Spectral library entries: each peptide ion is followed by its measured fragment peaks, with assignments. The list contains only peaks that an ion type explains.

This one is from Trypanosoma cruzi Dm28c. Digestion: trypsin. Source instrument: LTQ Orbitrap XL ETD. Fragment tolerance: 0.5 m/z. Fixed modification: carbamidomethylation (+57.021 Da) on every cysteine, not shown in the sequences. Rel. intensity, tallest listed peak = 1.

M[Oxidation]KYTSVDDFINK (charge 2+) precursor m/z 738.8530
(248.12 0.357) a2
(276.13 0.484) b2
(376.23 0.362) y6++
(439.24 0.464) b3
(521.26 0.598) y4
(540.35 0.325) b4
(609.02 0.744) b10++
(619.31 0.319) y5-NH3
(751.41 0.334) y6
(937.56 0.435) y8
(1038.55 0.965) y9
(1039.58 0.779) y9 isotope
(1201.56 1.000) y10
(1202.56 0.429) y10 isotope
Estimated probability: 95%

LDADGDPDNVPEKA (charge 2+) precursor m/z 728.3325
(415.27 0.111) b4
(444.32 1.000) y4
(454.15 0.124) b5-H2O
(543.42 0.164) y5
(587.23 0.259) b6
(614.41 0.246) y12++
(657.39 0.092) y6
(666.32 0.122) b7-H2O
(684.27 0.160) b7
(869.52 0.794) y8
(870.42 0.268) y8 isotope
(994.37 0.140) b10-H2O
(995.45 0.148) b10-NH3
(1012.43 0.901) b10
(1013.47 0.396) b10 isotope
(1041.55 0.137) y10
(1156.56 0.097) y11
Estimated probability: 99%

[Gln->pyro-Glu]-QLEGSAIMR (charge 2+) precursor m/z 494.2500
(175.08 0.260) y1
(225.12 0.268) b2
(306.13 0.839) y2
(354.17 0.296) b3
(382.27 0.418) y7++
(411.18 0.263) b4
(419.24 1.000) y3
(569.40 0.250) b6
(634.34 0.695) y6
(682.42 0.529) b7
Estimated probability: 95%